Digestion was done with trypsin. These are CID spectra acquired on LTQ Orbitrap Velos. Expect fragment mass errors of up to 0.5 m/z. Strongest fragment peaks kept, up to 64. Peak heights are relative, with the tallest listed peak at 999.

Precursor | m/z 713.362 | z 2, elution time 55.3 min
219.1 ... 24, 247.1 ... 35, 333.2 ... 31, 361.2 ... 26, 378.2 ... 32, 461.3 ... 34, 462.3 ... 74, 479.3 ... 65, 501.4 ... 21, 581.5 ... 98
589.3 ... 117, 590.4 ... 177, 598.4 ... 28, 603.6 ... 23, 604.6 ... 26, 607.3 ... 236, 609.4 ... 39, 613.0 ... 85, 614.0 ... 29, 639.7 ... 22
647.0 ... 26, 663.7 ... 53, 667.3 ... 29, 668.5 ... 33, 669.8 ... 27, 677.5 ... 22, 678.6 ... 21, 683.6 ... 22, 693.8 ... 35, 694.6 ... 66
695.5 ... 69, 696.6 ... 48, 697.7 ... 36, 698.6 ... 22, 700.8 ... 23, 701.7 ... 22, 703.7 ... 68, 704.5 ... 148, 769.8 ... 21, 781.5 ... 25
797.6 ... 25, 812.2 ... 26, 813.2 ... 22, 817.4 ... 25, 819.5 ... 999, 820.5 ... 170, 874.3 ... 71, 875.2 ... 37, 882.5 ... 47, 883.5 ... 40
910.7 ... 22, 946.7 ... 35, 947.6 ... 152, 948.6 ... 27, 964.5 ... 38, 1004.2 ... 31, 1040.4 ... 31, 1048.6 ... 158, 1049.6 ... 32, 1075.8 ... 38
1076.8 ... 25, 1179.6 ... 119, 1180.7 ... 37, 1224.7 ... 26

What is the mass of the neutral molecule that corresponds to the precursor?
1424.709 Da [(m/z − 1.00728) × 2].

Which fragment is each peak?
333.2 y3 +ASR | 462.3 y4 +E | 609.4 y5 +F | 819.5 y7 +PL | 947.6 y8 +Q | 1048.6 y9 +T | 1179.6 y10 +M | 247.1 b2 +FV | 378.2 b3 +M | 479.3 b4 +T | 607.3 b5 +Q | 817.4 b7 +PL | 964.5 b8 +F | 581.5 y10-H2O++ | 461.3 b4-H2O | 589.3 b5-H2O | 590.4 b5-NH3 or y10++ | 820.5 y7 M+1 | 948.6 y8 M+1 | 1049.6 y9 M+1 | 1180.7 y10 M+1

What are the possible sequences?
- FVMTQPLFEASR (almost certain)

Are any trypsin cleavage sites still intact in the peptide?
Missed cleavages: none.

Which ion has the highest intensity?
At m/z 819.5: y7, corresponding to the last 7 residues (PLFEASR), charge 1+.

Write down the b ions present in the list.
b2, b3, b4, b5, b7 and b8.